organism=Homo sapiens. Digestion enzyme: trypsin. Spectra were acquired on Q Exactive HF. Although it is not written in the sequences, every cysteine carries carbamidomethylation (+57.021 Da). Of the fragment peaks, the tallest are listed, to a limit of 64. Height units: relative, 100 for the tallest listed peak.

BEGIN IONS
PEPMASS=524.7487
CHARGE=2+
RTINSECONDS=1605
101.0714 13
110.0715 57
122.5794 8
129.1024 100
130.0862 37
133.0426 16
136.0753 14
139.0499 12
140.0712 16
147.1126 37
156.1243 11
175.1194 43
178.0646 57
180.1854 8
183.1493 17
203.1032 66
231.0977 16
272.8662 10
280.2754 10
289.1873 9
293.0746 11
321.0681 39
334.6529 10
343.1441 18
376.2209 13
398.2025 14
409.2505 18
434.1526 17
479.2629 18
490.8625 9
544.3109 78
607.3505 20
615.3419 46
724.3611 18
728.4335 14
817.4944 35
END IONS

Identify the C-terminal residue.
Lysine, i.e. K.

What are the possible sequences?
CCLAPASAAK
Confidence: near certain

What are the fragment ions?
147.1126 is y1, 289.1873 is y3, 376.2209 is y4, 544.3109 is y6, 615.3419 is y7, 728.4335 is y8, 321.0681 is b2, 434.1526 is b3, 129.1024 is y1-H2O, 130.0862 is y1-NH3, 133.0426 is a1, 293.0746 is a2, 398.2025 is internal PASAA